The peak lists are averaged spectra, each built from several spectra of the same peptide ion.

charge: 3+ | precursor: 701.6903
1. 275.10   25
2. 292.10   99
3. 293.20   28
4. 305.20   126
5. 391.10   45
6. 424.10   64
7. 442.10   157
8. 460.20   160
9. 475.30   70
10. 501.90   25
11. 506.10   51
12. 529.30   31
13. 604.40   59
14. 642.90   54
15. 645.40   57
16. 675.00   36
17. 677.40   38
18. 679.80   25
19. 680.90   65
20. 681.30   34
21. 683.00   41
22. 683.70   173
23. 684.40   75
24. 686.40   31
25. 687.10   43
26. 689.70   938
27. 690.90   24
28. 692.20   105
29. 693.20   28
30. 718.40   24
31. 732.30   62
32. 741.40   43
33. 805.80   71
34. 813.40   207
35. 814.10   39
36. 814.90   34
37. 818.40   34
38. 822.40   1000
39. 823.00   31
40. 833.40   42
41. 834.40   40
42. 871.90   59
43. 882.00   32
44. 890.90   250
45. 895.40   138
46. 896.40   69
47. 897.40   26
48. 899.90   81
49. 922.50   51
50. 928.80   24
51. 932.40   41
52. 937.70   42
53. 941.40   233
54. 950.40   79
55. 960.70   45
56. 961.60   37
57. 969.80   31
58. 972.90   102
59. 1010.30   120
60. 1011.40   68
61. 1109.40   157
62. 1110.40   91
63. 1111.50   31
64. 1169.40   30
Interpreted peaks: 305.20 is y3, 442.10 is b5-H2O, 460.20 is b5, 475.30 is y5, 604.40 is y6, 645.40 is y13²⁺, 686.40 is b15²⁺, 732.30 is y7, 813.40 is y17-H2O²⁺, 822.40 is y17²⁺, 833.40 is y8, 890.90 is b19-H2O²⁺, 899.90 is b19²⁺, 922.50 is y19²⁺, 941.40 is b20-H2O²⁺, 972.90 is y20²⁺
Top hit: SATTVPSGLGAAEQTQEGLTGK, 99%
Modifications: none
Elemental formula: C87H147N25O35
Matched intensity: 44%
Bond coverage: 9 of 21
Order taken from the database: S1-A2, T4-V5, P6-L9, G10-Q14, G18-L19, T20-K22

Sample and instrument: Organism(s): Rattus norvegicus. Spectra were acquired by CID fragmentation. The fragment scans are low resolution (about ±0.5 m/z).